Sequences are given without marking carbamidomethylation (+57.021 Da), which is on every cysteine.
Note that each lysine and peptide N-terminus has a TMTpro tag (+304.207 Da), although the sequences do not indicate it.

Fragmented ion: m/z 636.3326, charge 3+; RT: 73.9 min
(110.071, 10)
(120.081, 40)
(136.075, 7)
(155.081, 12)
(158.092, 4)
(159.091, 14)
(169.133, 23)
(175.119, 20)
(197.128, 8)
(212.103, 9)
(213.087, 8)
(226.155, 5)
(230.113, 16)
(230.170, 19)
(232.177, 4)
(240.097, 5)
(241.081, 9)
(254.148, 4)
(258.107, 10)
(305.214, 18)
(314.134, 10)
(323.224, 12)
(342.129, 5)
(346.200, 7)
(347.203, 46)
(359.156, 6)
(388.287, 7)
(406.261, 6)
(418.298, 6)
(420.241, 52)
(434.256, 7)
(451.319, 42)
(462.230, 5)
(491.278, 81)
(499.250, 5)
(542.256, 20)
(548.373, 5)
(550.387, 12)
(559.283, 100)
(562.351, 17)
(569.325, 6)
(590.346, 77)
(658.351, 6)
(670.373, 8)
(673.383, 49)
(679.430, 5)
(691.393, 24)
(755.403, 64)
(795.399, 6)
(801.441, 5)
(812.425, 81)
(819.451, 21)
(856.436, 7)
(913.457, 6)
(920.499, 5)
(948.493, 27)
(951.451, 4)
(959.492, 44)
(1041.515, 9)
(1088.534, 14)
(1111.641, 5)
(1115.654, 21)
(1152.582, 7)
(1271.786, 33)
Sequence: N[Deamidated]AVTQEFGPVPDTAR
Match confidence: high
Protein match: Aconitate hydratase, mitochondrial (Aco2, Q99KI0)
Peak assignments: 120.081 imm. F, 155.081 int(GP), 158.092 y(1)-NH3, 169.133 int(PV-CO), 175.119 y(1), 197.128 int(PV), 212.103 int(TQ-H2O), 213.087 int(PD), 230.113 int(TQ), 240.097 int(QE-H2O), 254.148 int(GPV), 258.107 int(QE), 305.214 whole tag, 314.134 int(PDT), 347.203 y(3), 359.156 int(TQE), 420.241 b(1), 462.230 y(4), 491.278 b(2), 542.256 y(5)-NH3, 559.283 y(5), 562.351 a(3), 590.346 b(3), 658.351 y(6), 673.383 b(4)-H2O, 691.393 b(4), 755.403 y(7), 795.399 y(8)-NH3, 801.441 b(5)-H2O, 812.425 y(8), 819.451 b(5), 920.499 a(6), 948.493 b(6), 959.492 y(9), 1088.534 y(10), 1152.582 b(8)

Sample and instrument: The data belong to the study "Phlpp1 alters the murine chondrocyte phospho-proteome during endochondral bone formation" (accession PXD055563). The sample comes from Mus musculus. Recorded for this sample: material: chondrocytes; extract: total protein (unenriched); fraction: 02. The protease here was trypsin. These spectra were measured on Orbitrap Fusion Lumos.